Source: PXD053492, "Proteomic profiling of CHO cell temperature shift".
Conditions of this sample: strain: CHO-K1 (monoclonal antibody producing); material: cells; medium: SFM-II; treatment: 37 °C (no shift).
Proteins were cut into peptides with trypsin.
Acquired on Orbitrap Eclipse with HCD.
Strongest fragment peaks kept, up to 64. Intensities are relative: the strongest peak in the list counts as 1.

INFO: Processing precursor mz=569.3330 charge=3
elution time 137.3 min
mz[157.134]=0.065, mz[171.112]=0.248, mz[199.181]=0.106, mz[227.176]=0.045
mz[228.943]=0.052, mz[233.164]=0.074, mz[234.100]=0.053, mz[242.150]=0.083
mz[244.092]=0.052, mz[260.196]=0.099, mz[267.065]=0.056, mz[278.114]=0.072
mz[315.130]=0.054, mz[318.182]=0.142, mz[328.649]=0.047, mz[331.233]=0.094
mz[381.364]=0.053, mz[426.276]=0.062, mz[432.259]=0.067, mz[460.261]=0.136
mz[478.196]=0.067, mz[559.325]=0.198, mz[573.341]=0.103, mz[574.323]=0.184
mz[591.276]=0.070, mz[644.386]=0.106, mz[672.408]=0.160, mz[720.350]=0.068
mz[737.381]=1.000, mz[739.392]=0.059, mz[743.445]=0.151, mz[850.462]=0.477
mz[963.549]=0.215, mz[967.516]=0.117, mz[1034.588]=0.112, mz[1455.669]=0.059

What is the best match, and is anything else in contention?
- VAFLGALALIYNEALK [99%]

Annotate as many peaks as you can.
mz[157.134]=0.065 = unassigned, mz[171.112]=0.248 = b2, mz[199.181]=0.106 = internal LI-CO, mz[227.176]=0.045 = internal LI
mz[228.943]=0.052 = unassigned, mz[233.164]=0.074 = unassigned, mz[234.100]=0.053 = unassigned, mz[242.150]=0.083 = internal LGA
mz[244.092]=0.052 = internal NE, mz[260.196]=0.099 = y2, mz[267.065]=0.056 = unassigned, mz[278.114]=0.072 = internal YN
mz[315.130]=0.054 = internal NEA, mz[318.182]=0.142 = b3, mz[328.649]=0.047 = unassigned, mz[331.233]=0.094 = y3
mz[381.364]=0.053 = unassigned, mz[426.276]=0.062 = unassigned, mz[432.259]=0.067 = unassigned, mz[460.261]=0.136 = unassigned
mz[478.196]=0.067 = internal YNEA, mz[559.325]=0.198 = b6, mz[573.341]=0.103 = unassigned, mz[574.323]=0.184 = y5
mz[591.276]=0.070 = unassigned, mz[644.386]=0.106 = unassigned, mz[672.408]=0.160 = b7, mz[720.350]=0.068 = y6-NH3
mz[737.381]=1.000 = y6, mz[739.392]=0.059 = unassigned, mz[743.445]=0.151 = b8, mz[850.462]=0.477 = y7
mz[963.549]=0.215 = y8, mz[967.516]=0.117 = unassigned, mz[1034.588]=0.112 = y9, mz[1455.669]=0.059 = unassigned

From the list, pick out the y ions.
y2, y3, y5, y6, y7, y8 and y9.

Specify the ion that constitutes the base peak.
It is y6 at m/z 737.381: the last 6 residues (YNEALK), charge 1+.